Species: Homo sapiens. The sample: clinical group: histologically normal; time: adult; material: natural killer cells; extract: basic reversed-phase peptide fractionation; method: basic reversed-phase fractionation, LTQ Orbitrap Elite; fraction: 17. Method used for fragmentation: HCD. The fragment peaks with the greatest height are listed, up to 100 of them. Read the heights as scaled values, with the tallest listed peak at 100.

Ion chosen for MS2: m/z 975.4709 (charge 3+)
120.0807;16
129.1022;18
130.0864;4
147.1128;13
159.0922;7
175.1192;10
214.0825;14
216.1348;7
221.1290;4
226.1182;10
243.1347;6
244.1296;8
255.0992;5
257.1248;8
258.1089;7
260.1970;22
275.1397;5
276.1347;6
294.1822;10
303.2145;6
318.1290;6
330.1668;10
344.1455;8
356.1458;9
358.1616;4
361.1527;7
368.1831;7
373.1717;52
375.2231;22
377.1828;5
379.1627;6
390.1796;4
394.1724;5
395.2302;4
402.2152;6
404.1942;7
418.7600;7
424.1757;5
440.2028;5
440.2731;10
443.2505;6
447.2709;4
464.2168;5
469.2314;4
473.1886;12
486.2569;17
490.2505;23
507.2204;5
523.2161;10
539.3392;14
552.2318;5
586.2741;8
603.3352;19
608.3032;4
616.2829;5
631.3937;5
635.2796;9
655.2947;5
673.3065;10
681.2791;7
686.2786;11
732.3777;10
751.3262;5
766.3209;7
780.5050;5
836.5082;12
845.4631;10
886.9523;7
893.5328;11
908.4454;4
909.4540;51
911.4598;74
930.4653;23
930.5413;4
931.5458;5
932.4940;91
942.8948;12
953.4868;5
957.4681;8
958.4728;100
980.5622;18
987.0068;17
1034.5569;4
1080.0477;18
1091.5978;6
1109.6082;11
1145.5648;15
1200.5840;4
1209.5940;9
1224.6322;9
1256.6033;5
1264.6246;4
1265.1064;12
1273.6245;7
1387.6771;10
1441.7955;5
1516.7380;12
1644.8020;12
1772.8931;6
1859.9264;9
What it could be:
* [Carbamyl]-STFQQMWISKQEYDESGPSIVHRK	99%
Chemical formula: C128H194N36O41S
Monoisotopic mass: 2923.3923 Da
Mass error: -0.5 ppm
Intensity explained: 32%
Residues whose order the peaks leave open: S1-F3, E12-Y13, P18-I20
Peak annotations: 147.11 y1, 303.21 y2, 440.27 y3, 539.34 y4, 836.51 y7, 418.76 y7^2, 893.53 y8, 447.27 y8^2, 980.56 y9, 1109.61 y10, 1224.63 y11, 1516.74 y13, 1644.80 y14, 1772.89 y15, 886.95 y15^2, 1859.93 y16, 930.47 y16^2, 987.01 y17^2, 1080.05 y18^2, 1145.56 y19^2, 1209.59 y20^2, 1273.62 y21^2, 379.16 b3, 507.22 b4, 635.28 b5, 766.32 b6, 129.10 y1-18, 130.09 y1-17, 1091.60 y10-18, 1200.58 y20-18^2, 1264.62 y21-18^2, 1265.11 y21-17^2, 214.08 b2-18, 361.15 b3-18, 377.18 int(TFQ), 404.19 int(FQQ), 120.08 Imm-F, 159.09 Imm-W